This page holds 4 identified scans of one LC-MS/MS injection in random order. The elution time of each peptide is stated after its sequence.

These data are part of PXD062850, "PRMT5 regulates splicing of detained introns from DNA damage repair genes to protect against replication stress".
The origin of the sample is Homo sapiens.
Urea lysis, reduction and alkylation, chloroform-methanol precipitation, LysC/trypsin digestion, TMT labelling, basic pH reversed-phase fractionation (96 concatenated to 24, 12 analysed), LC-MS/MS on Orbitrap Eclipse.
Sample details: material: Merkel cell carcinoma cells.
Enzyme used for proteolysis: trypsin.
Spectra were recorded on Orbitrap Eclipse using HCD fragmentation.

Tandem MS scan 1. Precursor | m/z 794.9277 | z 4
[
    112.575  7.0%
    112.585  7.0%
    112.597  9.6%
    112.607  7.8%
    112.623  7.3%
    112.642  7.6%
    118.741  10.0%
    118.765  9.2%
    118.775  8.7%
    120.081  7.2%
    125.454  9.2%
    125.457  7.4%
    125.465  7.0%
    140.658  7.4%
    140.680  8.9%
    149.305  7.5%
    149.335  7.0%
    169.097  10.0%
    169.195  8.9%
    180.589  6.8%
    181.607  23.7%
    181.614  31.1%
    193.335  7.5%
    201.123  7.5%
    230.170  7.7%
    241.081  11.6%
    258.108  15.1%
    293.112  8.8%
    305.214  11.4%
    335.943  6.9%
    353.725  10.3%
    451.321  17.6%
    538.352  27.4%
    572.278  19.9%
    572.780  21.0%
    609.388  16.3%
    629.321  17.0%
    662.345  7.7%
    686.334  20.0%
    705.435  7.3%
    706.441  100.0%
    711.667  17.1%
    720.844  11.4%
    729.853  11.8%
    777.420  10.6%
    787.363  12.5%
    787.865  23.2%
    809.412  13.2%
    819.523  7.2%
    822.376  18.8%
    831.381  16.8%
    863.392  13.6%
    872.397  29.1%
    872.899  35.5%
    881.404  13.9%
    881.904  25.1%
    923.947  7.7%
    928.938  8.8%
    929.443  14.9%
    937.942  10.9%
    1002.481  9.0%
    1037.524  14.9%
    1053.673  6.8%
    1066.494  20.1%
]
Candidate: (tmtpro)-NGPGFHNDIDSN(deam)STIQEILIPASK(tmtpro) (0.95)
Peak annotations:
451.321	y1
538.352	y2
609.388	y3
706.441	y4
353.725	y4++
819.523	y5
777.420	b5
572.278	b8++
686.334	b10++
729.853	b11++
787.363	b12++
881.404	b14++
937.942	b15++
1066.494	b17++
720.844	b11-H2O++
872.397	b14-H2O++
928.938	b15-H2O++
169.097	internal PA
258.108	internal QE
120.081	immonium F
305.214	cleaved tag
572.780	b8++ iso1
787.865	b12++ iso1
872.899	b14-H2O++ iso1
881.904	b14++ iso1
929.443	b15-H2O++ iso1
Recorded at 56.2 min

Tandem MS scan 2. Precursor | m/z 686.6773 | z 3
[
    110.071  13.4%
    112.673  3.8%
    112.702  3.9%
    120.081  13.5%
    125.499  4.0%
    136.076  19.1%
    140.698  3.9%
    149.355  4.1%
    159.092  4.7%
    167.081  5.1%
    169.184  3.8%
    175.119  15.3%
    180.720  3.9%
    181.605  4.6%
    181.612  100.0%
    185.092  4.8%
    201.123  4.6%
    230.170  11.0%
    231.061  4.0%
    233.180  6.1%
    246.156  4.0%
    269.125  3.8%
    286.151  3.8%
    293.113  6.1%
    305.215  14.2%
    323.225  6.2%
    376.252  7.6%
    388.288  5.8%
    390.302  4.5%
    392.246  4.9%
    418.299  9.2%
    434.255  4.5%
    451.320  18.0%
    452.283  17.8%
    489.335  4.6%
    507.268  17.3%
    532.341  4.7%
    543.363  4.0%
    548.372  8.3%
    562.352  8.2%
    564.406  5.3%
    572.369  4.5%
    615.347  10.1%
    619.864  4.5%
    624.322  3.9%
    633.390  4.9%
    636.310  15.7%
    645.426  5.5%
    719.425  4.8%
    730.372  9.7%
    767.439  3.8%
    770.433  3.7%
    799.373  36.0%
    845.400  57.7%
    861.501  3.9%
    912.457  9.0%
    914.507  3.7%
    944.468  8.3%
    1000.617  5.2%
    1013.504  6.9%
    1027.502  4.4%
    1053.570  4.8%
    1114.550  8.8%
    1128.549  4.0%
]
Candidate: (tmtpro)-FYDDVTTLYEGFQR (0.99)
Peak annotations:
175.119	y1
507.268	y4
636.310	y5
799.373	y6
912.457	y7
1013.504	y8
1114.550	y9
452.283	b1
615.347	b2
730.372	b3
845.400	b4
944.468	b5
286.151	y2-NH3
1027.502	b6-H2O
1128.549	b7-H2O
201.123	internal VT
231.061	internal DD
293.113	internal YE
120.081	immonium F
136.076	immonium Y
305.215	cleaved tag
Recorded at 66.0 min

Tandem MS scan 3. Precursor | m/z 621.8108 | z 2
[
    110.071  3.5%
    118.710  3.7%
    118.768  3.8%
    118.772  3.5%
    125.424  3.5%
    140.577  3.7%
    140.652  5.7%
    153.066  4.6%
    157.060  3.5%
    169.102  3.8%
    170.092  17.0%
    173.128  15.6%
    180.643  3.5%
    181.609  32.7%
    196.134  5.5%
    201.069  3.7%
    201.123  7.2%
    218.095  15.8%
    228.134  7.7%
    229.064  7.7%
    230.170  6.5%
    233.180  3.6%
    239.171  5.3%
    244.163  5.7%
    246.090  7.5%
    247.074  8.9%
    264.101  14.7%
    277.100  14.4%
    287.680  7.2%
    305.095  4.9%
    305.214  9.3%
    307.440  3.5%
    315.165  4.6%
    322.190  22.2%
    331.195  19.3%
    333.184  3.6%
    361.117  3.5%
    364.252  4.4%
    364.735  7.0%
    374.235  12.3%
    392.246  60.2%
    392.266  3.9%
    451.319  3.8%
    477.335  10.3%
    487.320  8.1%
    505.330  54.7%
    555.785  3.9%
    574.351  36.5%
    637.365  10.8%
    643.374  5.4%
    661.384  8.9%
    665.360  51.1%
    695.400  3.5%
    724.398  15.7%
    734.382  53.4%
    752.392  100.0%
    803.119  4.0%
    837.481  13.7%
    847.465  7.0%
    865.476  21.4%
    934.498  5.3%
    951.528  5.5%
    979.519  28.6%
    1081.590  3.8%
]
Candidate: (tmtpro)-SLC(cam)SLNMN (0.99)
Peak annotations:
264.101	y2
392.246	b1
505.330	b2
665.360	b3
752.392	b4
865.476	b5
979.519	b6
246.090	y2-H2O
247.074	y2-NH3
361.117	y3-NH3
487.320	b2-H2O
734.382	b4-H2O
847.465	b5-H2O
364.252	a1
477.335	a2
637.365	a3
724.398	a4
837.481	a5
951.528	a6
173.128	internal SL-CO
201.123	internal SL
228.134	internal LN
315.165	internal SLN
305.214	cleaved tag
Recorded at 30.0 min

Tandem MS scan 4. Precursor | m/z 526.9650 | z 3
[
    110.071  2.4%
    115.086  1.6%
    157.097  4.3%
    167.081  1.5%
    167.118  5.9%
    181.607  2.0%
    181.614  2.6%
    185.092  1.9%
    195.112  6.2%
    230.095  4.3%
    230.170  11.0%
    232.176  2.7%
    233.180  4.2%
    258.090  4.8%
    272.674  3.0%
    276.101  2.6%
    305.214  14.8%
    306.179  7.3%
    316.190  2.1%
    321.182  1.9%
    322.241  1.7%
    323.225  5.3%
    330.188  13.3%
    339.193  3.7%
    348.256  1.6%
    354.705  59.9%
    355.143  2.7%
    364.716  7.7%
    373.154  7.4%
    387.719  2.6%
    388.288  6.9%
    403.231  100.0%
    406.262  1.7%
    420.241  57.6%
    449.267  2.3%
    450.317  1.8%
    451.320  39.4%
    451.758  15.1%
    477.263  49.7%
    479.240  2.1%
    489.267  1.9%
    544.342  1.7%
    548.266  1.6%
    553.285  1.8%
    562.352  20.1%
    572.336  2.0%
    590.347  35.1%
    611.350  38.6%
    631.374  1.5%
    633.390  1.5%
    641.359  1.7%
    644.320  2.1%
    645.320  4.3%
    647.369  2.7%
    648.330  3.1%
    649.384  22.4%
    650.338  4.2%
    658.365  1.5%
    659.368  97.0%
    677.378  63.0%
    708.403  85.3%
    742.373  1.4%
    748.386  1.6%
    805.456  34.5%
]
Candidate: (tmtpro)-N(deam)GLSPPPC(cam)K(tmtpro) (0.99)
Peak annotations:
451.320	y1
611.350	y2
306.179	y2++
708.403	y3
354.705	y3++
805.456	y4
403.231	y4++
451.758	y5++
420.241	b1
477.263	b2
590.347	b3
677.378	b4
572.336	b3-H2O
659.368	b4-H2O
449.267	a2
562.352	a3
649.384	a4
157.097	internal SP-CO
167.081	internal SP-H2O
167.118	internal PP-CO
185.092	internal SP
195.112	internal PP
230.095	internal PC(cam)-CO
258.090	internal PC(cam)
355.143	internal PPC(cam)
305.214	cleaved tag
Recorded at 18.2 min